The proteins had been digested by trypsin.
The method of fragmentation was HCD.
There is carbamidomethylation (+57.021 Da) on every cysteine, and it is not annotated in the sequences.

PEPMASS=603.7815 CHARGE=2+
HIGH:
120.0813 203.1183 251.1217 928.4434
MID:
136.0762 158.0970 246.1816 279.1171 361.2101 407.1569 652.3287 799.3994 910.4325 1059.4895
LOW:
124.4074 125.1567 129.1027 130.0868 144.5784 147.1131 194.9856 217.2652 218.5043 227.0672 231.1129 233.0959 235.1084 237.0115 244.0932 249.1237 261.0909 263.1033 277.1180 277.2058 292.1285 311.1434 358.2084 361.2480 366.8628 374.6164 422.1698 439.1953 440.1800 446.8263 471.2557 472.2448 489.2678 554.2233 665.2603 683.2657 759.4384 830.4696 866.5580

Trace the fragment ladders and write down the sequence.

The 2+ precursor at m/z 603.7815 corresponds to a neutral mass of 1205.548 Da.

y ladder from the C-terminus, baseline water + proton = 19.018:
y1 147.1131: +128.0953 = K
y2 246.1816: +99.0685 = V
y3 361.2101: +115.0285 = D
y4 489.2678: +128.0577 = Q
y5 652.3287: +163.0609 = Y
y6 799.3994: +147.0707 = F
y7 928.4434: +129.0440 = E
y8 1059.4895: +131.0461 = M
Remainder from the last y ion to MH+: 147.07 = F

The spectrum is assigned to FMEFYQDVK, calculated mass 1205.543 Da.

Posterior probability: 0.99
What each peak is: immonium F = 120.0813, y1-H2O = 129.1027, y1-NH3 = 130.0868, immonium Y = 136.0762, y1 = 147.1131, internal ME-CO = 233.0959, internal QD = 244.0932, y2 = 246.1816, internal EF-CO = 249.1237, a2 = 251.1217, internal ME = 261.0909, internal EF = 277.1180, b2 = 279.1171, internal YQ = 292.1285, y3 = 361.2101, internal YQD = 407.1569, internal EFY-H2O = 422.1698, internal FYQ = 439.1953, internal EFY = 440.1800, y4-H2O = 471.2557, y4-NH3 = 472.2448, y4 = 489.2678, internal FYQD = 554.2233, y5 = 652.3287, y6 = 799.3994, y7-H2O = 910.4325, y7 = 928.4434, y8 = 1059.4895